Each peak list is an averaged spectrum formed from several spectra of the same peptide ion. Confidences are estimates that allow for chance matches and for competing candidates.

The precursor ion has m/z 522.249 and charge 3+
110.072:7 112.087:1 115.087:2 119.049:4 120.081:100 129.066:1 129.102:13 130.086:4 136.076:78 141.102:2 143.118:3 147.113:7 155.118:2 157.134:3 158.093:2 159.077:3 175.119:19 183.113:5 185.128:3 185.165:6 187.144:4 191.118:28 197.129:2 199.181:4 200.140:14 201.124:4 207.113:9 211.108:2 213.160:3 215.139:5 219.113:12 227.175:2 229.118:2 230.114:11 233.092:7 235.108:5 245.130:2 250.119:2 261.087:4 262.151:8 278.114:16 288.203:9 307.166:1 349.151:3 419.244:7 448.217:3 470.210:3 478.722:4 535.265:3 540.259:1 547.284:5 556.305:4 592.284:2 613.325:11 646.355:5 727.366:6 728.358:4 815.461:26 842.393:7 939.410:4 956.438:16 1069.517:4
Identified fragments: 175.119 y1 +R, 288.203 y2 +L, 419.244 y3 +M, 556.305 y4 +H, 613.325 y5 +G, 307.166 y5²⁺, 728.358 y6 +N[Deamidated], 842.393 y7 +N, 956.438 y8 +N, 478.722 y8²⁺, 1069.517 y9 +I, 535.265 y9²⁺, 592.284 y10²⁺ +N, 219.113 b2 +FA, 158.093 y1-NH3, 939.410 y8-NH3, 470.210 y8-NH3²⁺, 191.118 a2, 207.113 internal AY-CO, 235.108 internal AY, 245.130 internal ML, 250.119 internal YN-CO, 278.114 internal YN, 349.151 internal AYN, 110.072 immonium H, 112.087 immonium R-NH3, 120.081 immonium F, 136.076 immonium Y
Candidate: FAYNINNN[Deamidated]GHMLR 85%; else FAYNINN[Deamidated]NGHMLR 15%
Same sequence; the site is what is uncertain.
Formula: C68H101N21O20S
Calculated mass: 1563.7252 Da
Backbone bonds with an ion: 11 of 12
Protein: Maltoporin (lamB, P02943)
Residues: 284-296

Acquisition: Taxonomy: Escherichia coli. For these spectra the fragmentation method was HCD.